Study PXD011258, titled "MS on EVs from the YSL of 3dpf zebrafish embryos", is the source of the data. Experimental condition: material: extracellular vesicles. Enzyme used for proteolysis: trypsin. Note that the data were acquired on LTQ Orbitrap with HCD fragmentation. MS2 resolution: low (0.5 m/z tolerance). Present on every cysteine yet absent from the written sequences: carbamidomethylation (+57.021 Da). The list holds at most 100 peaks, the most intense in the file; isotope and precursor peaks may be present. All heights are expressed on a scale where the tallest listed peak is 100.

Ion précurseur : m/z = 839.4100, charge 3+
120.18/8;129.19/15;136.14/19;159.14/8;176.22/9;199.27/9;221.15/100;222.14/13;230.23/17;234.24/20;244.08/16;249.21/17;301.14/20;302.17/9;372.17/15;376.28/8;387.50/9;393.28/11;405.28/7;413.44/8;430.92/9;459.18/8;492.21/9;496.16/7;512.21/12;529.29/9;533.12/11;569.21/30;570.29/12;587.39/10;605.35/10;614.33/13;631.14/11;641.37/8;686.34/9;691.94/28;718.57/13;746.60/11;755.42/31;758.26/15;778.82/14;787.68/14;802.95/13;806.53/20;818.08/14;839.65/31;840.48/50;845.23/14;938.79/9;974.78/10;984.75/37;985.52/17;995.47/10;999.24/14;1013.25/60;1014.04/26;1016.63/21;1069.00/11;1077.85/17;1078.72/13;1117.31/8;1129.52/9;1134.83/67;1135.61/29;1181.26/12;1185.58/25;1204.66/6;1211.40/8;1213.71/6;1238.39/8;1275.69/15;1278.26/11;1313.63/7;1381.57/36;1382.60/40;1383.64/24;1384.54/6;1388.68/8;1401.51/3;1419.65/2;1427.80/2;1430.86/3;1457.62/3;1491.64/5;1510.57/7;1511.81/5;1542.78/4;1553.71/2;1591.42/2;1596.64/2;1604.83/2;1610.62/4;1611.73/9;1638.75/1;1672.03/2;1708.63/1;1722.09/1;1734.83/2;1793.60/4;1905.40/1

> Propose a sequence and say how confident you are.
{"TFNEGPFLTKPVGELMWGYDSK": "confident, 99%"}

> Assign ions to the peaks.
a2: 221.15
y20++: 1134.83
y18++: 1013.25
y17++: 984.75
y12: 1381.57
y6: 755.42
y5: 569.21
y10: 1185.58
y2: 234.24
imm Y: 136.14
y19++: 1077.85
b2: 249.21
y1-H2O: 129.19
y4: 512.21
y5 M+1: 570.29
y13-H2O++: 746.60
b17++: 974.78
b4: 492.21
b13: 1388.68
imm F: 120.18
imm W: 159.14
a11: 1204.66

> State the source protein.
Scavenger receptor class B member 1 (scarb1, A0A8M6Z8R4), residues 163 to 184.

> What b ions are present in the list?
b2, b4, b13 and b17.